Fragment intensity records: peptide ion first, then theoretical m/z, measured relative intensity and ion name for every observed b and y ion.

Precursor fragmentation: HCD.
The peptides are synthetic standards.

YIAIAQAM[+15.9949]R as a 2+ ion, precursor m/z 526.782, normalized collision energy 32
776.408 (100.00%) (y7)
277.155 (62.74%) (b2)
592.287 (53.17%) (y5)
348.192 (38.31%) (b3)
705.371 (26.59%) (y6)
521.250 (13.83%) (y4)
393.191 (7.45%) (y3)
175.119 (5.32%) (y1)
889.492 (4.25%) (y8)
322.154 (2.13%) (y2)
445.250 (2.13%) (y8++)
461.276 (2.13%) (b4)
296.647 (1.06%) (y5++)
353.189 (1.06%) (y6++)

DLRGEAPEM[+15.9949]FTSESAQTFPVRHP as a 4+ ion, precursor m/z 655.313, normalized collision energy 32
642.321 (100.00%) (b6)
605.352 (81.98%) (y5)
868.416 (37.01%) (b8)
370.190 (28.00%) (b7++)
571.283 (25.00%) (b5)
678.339 (25.00%) (y12++)
728.863 (24.00%) (y13++)
116.071 (20.00%) (y1)
752.420 (18.01%) (y6)
853.468 (17.00%) (y7)
508.229 (16.00%) (b9++)
802.397 (16.00%) (y14++)
303.180 (13.00%) (y5++)
1015.451 (13.00%) (b9)
634.823 (11.00%) (y11++)
409.231 (10.00%) (y3)
434.712 (10.00%) (b8++)
570.301 (10.00%) (y10++)
229.118 (8.00%) (b2)
253.130 (7.00%) (y2)
632.287 (6.00%) (b11++)
376.714 (5.00%) (y6++)
875.914 (5.00%) (y15++)
981.526 (5.00%) (y8)
385.219 (4.00%) (b3)
526.785 (4.00%) (y9++)
1052.564 (3.00%) (y9)
1139.596 (3.00%) (y10)
321.664 (2.00%) (b6++)
486.244 (2.00%) (y13+++)
581.763 (2.00%) (b10++)
659.644 (2.00%) (y17+++)
1162.520 (2.00%) (b10)
286.145 (1.00%) (b5++)
427.238 (1.00%) (y7++)
739.373 (1.00%) (b7)

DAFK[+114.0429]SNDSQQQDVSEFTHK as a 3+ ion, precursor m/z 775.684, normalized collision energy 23
875.387 (100.00%) (y15++)
996.456 (62.01%) (y16++)
748.362 (38.99%) (y6)
576.278 (35.01%) (b4)
962.458 (30.00%) (y8)
1069.990 (26.00%) (y17++)
1090.516 (23.00%) (y9)
831.871 (18.99%) (y14++)
847.431 (16.00%) (y7)
717.336 (14.00%) (y12++)
187.071 (13.00%) (b2)
334.140 (13.00%) (b3)
739.811 (13.00%) (b12++)
609.791 (11.00%) (y10++)
1107.470 (9.00%) (b9)
661.330 (8.00%) (y5)
682.297 (8.00%) (b11++)
789.345 (8.00%) (b13++)
892.380 (8.00%) (b7)
1218.575 (8.00%) (y10)
532.288 (7.00%) (y4)
618.268 (7.00%) (b10++)
663.310 (7.00%) (b5)
979.412 (7.00%) (b8)
545.762 (6.00%) (y9++)
284.172 (5.00%) (y2)
385.219 (5.00%) (y3)
777.353 (5.00%) (b6)
832.861 (5.00%) (b14++)
1235.529 (5.00%) (b10)
147.113 (4.00%) (y1)
424.219 (4.00%) (y7++)
554.239 (4.00%) (b9++)
1089.970 (4.00%) (b18++)
374.685 (3.00%) (y6++)
481.733 (2.00%) (y8++)
1021.440 (2.00%) (b17++)
1478.614 (2.00%) (b12)

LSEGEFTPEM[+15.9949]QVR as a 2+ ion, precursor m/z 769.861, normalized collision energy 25
775.377 (100.00%) (y6)
876.424 (43.99%) (y7)
1023.493 (38.99%) (y8)
1209.557 (16.00%) (y10)
516.230 (8.00%) (b5)
663.298 (8.00%) (b6)
764.346 (8.00%) (b7)
175.119 (7.00%) (y1)
1152.535 (7.00%) (y9)
201.123 (6.00%) (b2)
388.192 (6.00%) (y6++)
669.803 (5.00%) (y11++)
1338.599 (5.00%) (y11)
402.246 (4.00%) (y3)
713.319 (4.00%) (y12++)
274.187 (3.00%) (y2)
387.187 (3.00%) (b4)
549.281 (3.00%) (y4)
678.324 (3.00%) (y5)
330.166 (2.00%) (b3)
438.716 (2.00%) (y7++)
512.250 (2.00%) (y8++)
605.282 (2.00%) (y10++)
1425.631 (1.00%) (y12)

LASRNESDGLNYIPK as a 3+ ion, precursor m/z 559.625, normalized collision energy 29
244.166 (100.00%) (y2)
746.873 (50.98%) (y13++)
782.392 (46.00%) (y14++)
634.356 (25.00%) (y5)
930.428 (23.00%) (b9)
185.128 (18.01%) (b2)
804.461 (12.00%) (y7)
1320.618 (10.00%) (b12)
147.113 (9.00%) (y1)
919.488 (9.00%) (y8)
357.250 (8.00%) (y3)
579.281 (8.00%) (b11++)
660.813 (8.00%) (b12++)
873.406 (8.00%) (b8)
1249.606 (8.00%) (y11)
520.313 (7.00%) (y4)
671.347 (7.00%) (b6)
465.717 (5.00%) (b9++)
758.379 (5.00%) (b7)
1043.512 (5.00%) (b10)
1157.555 (5.00%) (b11)
437.207 (4.00%) (b8++)
336.177 (3.00%) (b6++)
522.259 (3.00%) (b10++)
1006.520 (3.00%) (y9)
374.224 (2.00%) (y6++)
379.693 (2.00%) (b7++)
542.305 (2.00%) (b5)
703.357 (2.00%) (y12++)
428.262 (1.00%) (b4)
717.355 (1.00%) (b13++)

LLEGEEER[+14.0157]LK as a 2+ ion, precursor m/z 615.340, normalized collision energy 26
1003.505 (100.00%) (y8)
502.256 (99.02%) (y8++)
558.798 (66.99%) (y9++)
874.463 (66.02%) (y7)
227.175 (58.98%) (b2)
688.399 (18.99%) (y5)
437.735 (15.00%) (y7++)
356.218 (13.00%) (b3)
817.441 (10.00%) (y6)
430.314 (9.00%) (y3)
1083.568 (8.00%) (b9)
147.113 (6.00%) (y1)
559.356 (6.00%) (y4)
1116.589 (6.00%) (y9)
542.282 (5.00%) (b5)
970.484 (5.00%) (b8)
260.197 (3.00%) (y2)
485.746 (3.00%) (b8++)
413.239 (2.00%) (b4)
671.325 (1.00%) (b6)

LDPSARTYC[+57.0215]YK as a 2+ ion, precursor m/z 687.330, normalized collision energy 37
573.274 (100.00%) (y9++)
1145.541 (35.01%) (y9)
147.113 (25.00%) (y1)
1048.488 (21.00%) (y8)
310.176 (18.01%) (y2)
229.118 (9.00%) (b2)
470.207 (8.00%) (y3)
961.456 (8.00%) (y7)
524.748 (4.00%) (y8++)
630.788 (4.00%) (y10++)
734.318 (4.00%) (y5)
633.270 (3.00%) (y4)
890.419 (3.00%) (y6)
1260.568 (3.00%) (y10)
481.232 (2.00%) (y7++)
1064.483 (2.00%) (b9)
904.452 (1.00%) (b8)

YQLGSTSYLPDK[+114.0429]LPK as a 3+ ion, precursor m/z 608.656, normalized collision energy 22
811.467 (100.00%) (y6)
766.920 (64.01%) (y13++)
406.237 (52.98%) (y6++)
292.129 (30.00%) (b2)
900.410 (25.00%) (b8)
710.378 (21.00%) (y12++)
462.779 (10.00%) (y7++)
599.388 (9.00%) (y4)
737.346 (9.00%) (b7)
405.213 (7.00%) (b3)
924.551 (7.00%) (y7)
1013.494 (7.00%) (b9)
244.166 (5.00%) (y2)
830.949 (4.00%) (y14++)
681.867 (3.00%) (y11++)
714.414 (3.00%) (y5)
147.113 (2.00%) (y1)
357.250 (2.00%) (y3)
544.311 (2.00%) (y8++)
734.359 (2.00%) (b12++)
790.901 (2.00%) (b13++)
1087.615 (2.00%) (y8)
462.235 (1.00%) (b4)
1174.647 (1.00%) (y9)

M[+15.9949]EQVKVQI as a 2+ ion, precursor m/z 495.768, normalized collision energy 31
405.144 (100.00%) (b3)
132.102 (85.99%) (y1)
504.212 (81.01%) (b4)
277.085 (56.01%) (b2)
586.392 (56.01%) (y5)
487.324 (52.98%) (y4)
714.451 (43.99%) (y6)
731.376 (42.99%) (b6)
260.160 (36.01%) (y2)
859.434 (29.00%) (b7)
843.493 (24.00%) (y7)

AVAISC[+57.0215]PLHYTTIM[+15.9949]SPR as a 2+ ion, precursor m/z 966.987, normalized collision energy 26
1331.678 (100.00%) (y11)
242.150 (73.00%) (b3)
789.874 (50.00%) (y13++)
949.492 (50.00%) (b9)
1578.740 (43.99%) (y13)
881.934 (42.99%) (y15++)
846.416 (38.99%) (y14++)
984.482 (38.99%) (y8)
1121.541 (38.99%) (y9)
666.342 (31.01%) (y11++)
821.419 (29.00%) (y7)
746.358 (22.00%) (y12++)
1112.556 (22.00%) (b10)
171.113 (18.99%) (b2)
619.323 (14.00%) (y5)
1491.708 (14.00%) (y12)
602.297 (13.00%) (b6)
355.234 (12.00%) (b4)
1574.771 (12.00%) (b14)
442.266 (11.00%) (b5)
1427.735 (11.00%) (b13)
272.172 (10.00%) (y2)
720.371 (9.00%) (y6)

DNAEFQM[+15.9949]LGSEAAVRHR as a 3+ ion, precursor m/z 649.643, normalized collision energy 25
759.386 (100.00%) (y13++)
823.907 (62.99%) (y14++)
685.852 (54.00%) (y12++)
859.426 (43.99%) (y15++)
230.077 (39.99%) (b2)
621.822 (29.00%) (y11++)
301.114 (22.00%) (b3)
491.762 (18.99%) (y9++)
548.305 (16.00%) (y10++)
430.157 (11.00%) (b4)
175.119 (4.00%) (y1)
463.252 (3.00%) (y8++)
577.225 (2.00%) (b5)
355.214 (1.00%) (y6++)
419.736 (1.00%) (y7++)